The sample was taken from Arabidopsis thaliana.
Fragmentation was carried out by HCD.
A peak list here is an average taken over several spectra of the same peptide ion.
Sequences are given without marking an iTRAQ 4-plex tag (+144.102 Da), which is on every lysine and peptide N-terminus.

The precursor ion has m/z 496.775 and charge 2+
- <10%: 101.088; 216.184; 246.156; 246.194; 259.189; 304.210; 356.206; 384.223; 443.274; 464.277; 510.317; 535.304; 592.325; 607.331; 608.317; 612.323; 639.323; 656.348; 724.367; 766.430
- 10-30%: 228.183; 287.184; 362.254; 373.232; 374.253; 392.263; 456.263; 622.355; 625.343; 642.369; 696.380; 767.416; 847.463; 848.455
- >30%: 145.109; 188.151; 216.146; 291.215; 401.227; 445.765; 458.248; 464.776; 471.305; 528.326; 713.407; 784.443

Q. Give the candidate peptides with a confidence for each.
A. AANGPM(ox)K, probability 99%

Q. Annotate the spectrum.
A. 291.215 is y1 +K, 535.304 is y3 +PM(ox), 592.325 is y4 +G, 216.146 is b1 +A, 287.184 is b2 +A, 401.227 is b3 +N, 458.248 is b4 +G, 374.253 is y2-CH4SO, 471.305 is y3-CH4SO, 528.326 is y4-CH4SO, 642.369 is y5-CH4SO, 713.407 is y6-CH4SO, 188.151 is a1, 259.189 is a2, 373.232 is a3, 464.776 is p-CH4SO 2+, 145.109 is tag ion

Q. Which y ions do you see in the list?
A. y1, y3 and y4.

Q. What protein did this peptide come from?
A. Glyceraldehyde-3-phosphate dehydrogenase GAPB, chloroplastic (GAPB, P25857), residues 348 to 354.

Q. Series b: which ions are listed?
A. b1, b2, b3 and b4.